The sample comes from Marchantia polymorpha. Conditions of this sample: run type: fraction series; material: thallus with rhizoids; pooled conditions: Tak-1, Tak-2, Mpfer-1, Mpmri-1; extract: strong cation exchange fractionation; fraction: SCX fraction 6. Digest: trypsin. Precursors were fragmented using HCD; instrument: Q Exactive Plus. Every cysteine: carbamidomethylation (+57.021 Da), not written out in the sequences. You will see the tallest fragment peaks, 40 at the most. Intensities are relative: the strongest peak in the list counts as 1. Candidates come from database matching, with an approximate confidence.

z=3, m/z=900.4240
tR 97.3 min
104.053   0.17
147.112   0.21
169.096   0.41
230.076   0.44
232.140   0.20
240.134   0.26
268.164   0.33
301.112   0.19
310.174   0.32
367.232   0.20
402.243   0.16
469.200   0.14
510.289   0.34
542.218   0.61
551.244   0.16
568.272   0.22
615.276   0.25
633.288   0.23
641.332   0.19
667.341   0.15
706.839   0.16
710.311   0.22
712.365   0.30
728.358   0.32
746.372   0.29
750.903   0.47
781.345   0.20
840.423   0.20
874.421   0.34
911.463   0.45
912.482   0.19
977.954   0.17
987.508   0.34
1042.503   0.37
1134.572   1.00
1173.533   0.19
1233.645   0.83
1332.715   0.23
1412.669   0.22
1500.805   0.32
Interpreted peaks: 542.218: internal PSNAGD, 911.463: y8, 1042.503: y9, 510.289: y4, 310.174: y2, 728.358: b7-18, 712.365: y6, 746.372: b7, 240.134: internal PAA, 615.276: b6-18, 633.288: b6, 1412.669: y13, 147.112: y1, 840.423: y7, 1173.533: y10, 641.332: y5, 104.053: Imm-M, 706.839: y13(2+)
Peptide matches:
1. EGTTMLLPSNAGDPAAMMAQAMSIYK: 90%
Mods: none; Theoretical neutral mass: 2698.2475 Da; Precursor mass error: +1.0 ppm; Bond coverage: 12 of 25; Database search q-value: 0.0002; Order taken from the database: E1-L6, P8-D13, P14-A16, S23-I24
Likely also present: DNAPAVVFIDELDAVGR, charge 2, m/z 900.96; its peaks: 230.076: b2, 232.140: y2, 301.112: b3, 402.243: y4, 469.200: b5, 568.272: b6, 667.341: b7, 874.421: y8, 987.508: y9, 1134.572: y10, 1233.645: y11, 1332.715: y12, 1500.805: y14